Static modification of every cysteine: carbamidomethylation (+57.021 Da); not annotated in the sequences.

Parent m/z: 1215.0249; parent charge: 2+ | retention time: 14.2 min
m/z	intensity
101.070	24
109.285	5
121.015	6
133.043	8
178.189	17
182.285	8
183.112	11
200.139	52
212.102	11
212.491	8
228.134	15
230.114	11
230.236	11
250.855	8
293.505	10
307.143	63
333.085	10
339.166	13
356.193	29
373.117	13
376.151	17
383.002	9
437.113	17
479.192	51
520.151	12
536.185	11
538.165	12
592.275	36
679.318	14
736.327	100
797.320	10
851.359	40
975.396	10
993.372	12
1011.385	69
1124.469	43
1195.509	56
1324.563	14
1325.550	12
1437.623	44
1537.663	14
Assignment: NLQTCM(ox)EVLEALCDGSLGDCK
Confidence: 99%
Calculated monoisotopic mass: 2428.0379 Da
Precursor mass error: -1.1 ppm
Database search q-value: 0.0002
Neutral mass: 2428.035 Da
Order not fixed by the main ion series: N1-L2, T4-V8, L9-E10, G15-S16, G18-D19, C20-K21
Ion assignments: 736.33 y7, 1011.39 y9, 307.14 y2, 1195.51 y11, 200.14 a2, 479.19 y4, 1437.62 y13, 1124.47 y10, 851.36 y8, 592.28 y5, 356.19 b3, 101.07 imm Q, 376.15 int(M(ox)EV), 437.11 int(CM(ox)E), 228.13 b2, 339.17 b3-NH3, 538.17 int(TCM(ox)E), 993.37 y9-H2O, 536.19 int(CM(ox)EV), 230.11 int(QT), 212.10 int(QT-H2O), 975.40 b8-NH3, 333.09 int(CDG), 133.04 imm C(cam)

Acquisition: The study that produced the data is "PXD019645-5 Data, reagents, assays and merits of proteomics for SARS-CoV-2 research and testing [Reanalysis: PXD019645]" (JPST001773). Digested with trypsin. Source instrument: Orbitrap Fusion Lumos.